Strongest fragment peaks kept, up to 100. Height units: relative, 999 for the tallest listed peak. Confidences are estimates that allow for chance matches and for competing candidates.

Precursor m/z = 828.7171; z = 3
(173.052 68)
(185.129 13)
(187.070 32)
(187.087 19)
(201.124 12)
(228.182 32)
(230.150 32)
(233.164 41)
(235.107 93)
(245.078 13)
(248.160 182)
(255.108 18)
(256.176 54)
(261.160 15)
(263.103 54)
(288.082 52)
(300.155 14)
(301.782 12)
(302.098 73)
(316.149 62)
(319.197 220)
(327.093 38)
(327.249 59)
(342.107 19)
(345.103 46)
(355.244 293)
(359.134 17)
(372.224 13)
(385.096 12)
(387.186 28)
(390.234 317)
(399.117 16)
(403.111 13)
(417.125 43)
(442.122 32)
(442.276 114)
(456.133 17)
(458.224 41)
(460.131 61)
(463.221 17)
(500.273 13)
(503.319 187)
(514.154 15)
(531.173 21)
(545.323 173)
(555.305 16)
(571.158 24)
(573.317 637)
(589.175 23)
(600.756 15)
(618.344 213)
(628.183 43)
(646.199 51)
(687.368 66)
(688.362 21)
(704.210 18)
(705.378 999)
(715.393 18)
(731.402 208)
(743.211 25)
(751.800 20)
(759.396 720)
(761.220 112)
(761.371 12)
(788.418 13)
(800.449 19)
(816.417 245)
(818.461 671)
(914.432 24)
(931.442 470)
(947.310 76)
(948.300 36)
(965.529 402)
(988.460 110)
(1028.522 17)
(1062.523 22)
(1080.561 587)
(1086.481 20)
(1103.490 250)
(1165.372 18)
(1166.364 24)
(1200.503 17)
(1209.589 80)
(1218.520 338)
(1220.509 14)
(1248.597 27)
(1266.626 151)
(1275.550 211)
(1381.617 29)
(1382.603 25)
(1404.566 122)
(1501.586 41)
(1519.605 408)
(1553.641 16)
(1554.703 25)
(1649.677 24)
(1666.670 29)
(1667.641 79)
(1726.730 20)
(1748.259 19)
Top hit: RVVSMWGDGDDGEDFLSDIAATK
Estimated confidence: almost certain
Modifications: none | Monoisotopic mass: 2483.1275 Da | Mass error: +0.8 ppm | Intensity explained: 87% | Bonds covered: 20 of 22 | Organism: Sordaria macrospora
Assignments: 248.160 y2 | 319.197 y3 | 390.234 y4 | 503.319 y5 | 618.344 y6 | 705.378 y7 | 818.461 y8 | 965.529 y9 | 1080.561 y10 | 1209.589 y11 | 1266.626 y12 | 256.176 b2 | 355.244 b3 | 442.276 b4 | 573.317 b5 | 759.396 b6 | 816.417 b7 | 931.442 b8 | 988.460 b9 | 1103.490 b10 | 1218.520 b11 | 1275.550 b12 | 1519.605 b14 | 1666.670 b15 | 230.150 y2-H2O | 372.224 y4-H2O | 687.368 y7-H2O | 800.449 y8-H2O | 1248.597 y12-H2O | 555.305 b5-H2O | 1200.503 b11-H2O | 600.756 b11-H2O++ | 1501.586 b14-H2O | 751.800 b14-NH3++ | 228.182 a2 | 327.249 a3 | 545.323 a5 | 731.402 a6 | 788.418 a7 | 185.129 int. IA | 187.070 int. GE | 201.124 int. LS | 233.164 int. FL-CO | 235.107 int. DF-CO | 245.078 int. ED | 261.160 int. FL | 263.103 int. DF | 288.082 int. DGD | 300.155 int. DIA | 302.098 int. DGE | 316.149 int. LSD | 345.103 int. GDGD | 359.134 int. WGD | 387.186 int. SDIA | 403.111 int. DGDD | 417.125 int. DDGE | 463.221 int. DFLS

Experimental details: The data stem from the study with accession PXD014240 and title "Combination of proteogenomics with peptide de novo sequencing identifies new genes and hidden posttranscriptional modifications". The specimen is from Sordaria macrospora. Experimental condition: strain: R19027 (wild type); genotype: wild type; genome: PRJNA391581; material: mycelium; time: 7 days; medium: BMM liquid medium; method: trypsin digestion, pH 8. The proteins had been digested by trypsin.